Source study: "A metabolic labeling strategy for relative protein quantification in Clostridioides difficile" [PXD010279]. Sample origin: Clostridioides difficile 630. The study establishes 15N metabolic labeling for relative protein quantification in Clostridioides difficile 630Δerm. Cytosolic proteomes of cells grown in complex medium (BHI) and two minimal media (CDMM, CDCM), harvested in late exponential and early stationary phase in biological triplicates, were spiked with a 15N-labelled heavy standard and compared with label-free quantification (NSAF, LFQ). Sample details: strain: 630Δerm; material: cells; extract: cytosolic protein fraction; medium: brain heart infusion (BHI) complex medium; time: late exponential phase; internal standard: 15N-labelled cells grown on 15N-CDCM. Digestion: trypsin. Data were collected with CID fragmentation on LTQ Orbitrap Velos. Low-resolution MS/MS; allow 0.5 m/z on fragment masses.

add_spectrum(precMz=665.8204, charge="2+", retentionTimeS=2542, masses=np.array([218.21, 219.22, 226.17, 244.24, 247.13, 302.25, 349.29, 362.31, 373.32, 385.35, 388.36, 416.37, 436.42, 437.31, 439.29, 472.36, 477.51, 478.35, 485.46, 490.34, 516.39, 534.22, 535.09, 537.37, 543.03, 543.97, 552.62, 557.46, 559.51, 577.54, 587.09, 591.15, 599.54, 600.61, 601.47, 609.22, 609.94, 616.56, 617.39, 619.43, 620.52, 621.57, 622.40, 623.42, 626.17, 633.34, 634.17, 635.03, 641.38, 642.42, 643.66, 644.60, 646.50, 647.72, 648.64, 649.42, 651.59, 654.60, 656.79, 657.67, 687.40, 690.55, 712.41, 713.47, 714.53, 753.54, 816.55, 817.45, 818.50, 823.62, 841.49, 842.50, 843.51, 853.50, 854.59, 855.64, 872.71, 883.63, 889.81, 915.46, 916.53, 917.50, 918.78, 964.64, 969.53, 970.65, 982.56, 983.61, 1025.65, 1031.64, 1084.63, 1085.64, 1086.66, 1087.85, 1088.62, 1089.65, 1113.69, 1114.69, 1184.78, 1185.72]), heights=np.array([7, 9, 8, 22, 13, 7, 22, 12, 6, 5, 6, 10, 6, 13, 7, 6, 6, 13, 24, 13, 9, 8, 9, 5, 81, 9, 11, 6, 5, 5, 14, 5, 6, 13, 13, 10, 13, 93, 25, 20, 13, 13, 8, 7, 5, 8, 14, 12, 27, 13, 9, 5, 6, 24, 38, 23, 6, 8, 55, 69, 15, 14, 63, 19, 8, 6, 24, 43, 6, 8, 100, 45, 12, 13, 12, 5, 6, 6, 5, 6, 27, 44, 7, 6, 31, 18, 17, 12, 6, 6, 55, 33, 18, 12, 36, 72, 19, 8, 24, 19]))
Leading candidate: VFDKEAYEMAK - 99%
Modified residues: none | Formula: C60H91N13O19S | Explained intensity: 48% | Protein match: ATP-dependent 6-phosphofructokinase (pfkA, Q180P4) | Measured neutral mass: 1329.626 Da
Fragment matches:
841.49: y7
616.56: y10^2
543.03: y9^2
712.41: y6
1084.63: y9
656.79: p-H2O^2
842.50: y7 iso1
1085.64: y9 iso1
969.53: y8
641.38: y5
485.46: y8^2
349.29: y3
619.43: b5
713.47: y6 iso1
1113.69: b9
970.65: y8 iso1
982.56: b8
690.55: b6
247.13: b2
642.42: y5 iso1
853.50: b7
601.47: b5-H2O
478.35: y4
490.34: b4
362.31: b3
983.61: b8 iso1
219.22: a2
1114.69: b9 iso1
218.21: y2
964.64: b8-H2O
472.36: b4-H2O